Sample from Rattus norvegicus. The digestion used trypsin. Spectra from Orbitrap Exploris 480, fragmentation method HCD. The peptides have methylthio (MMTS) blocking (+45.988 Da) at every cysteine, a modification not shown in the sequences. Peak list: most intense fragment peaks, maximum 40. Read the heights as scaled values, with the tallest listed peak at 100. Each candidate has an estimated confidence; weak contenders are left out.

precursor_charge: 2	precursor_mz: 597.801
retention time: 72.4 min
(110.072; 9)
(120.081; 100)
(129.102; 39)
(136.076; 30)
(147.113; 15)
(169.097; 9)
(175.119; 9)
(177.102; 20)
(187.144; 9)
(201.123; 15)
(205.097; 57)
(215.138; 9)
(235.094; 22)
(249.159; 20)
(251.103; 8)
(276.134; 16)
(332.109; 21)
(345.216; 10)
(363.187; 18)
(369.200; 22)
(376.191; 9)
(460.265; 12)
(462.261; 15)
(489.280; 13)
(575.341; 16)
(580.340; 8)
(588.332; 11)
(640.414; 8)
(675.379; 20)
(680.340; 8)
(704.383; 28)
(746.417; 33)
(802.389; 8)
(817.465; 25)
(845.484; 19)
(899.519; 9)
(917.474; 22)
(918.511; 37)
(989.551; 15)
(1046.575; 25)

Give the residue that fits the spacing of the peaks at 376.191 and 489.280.
The residue matching the gap of 113.089 is leucine or isoleucine (L/I), residue mass 113.084.

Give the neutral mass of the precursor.
With 1.00728 as the proton mass, (m/z − 1.00728) × 2 = 1193.587 Da.

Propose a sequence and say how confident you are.
CTVVASVLGSGR, 0.99

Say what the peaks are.
175.119 is y1; 332.109 is b3-H2O; 376.191 is y4; 489.280 is y5; 675.379 is y7; 746.417 is y8; 845.484 is y9
Looks chimeric with: FGATLEIVTDK (2+), giving 147.113 is y1; 205.097 is b2; 276.134 is b3; 363.187 is y3; 575.341 is y5; 704.383 is y6; 817.465 is y7; 918.511 is y8; 989.551 is y9; 1046.575 is y10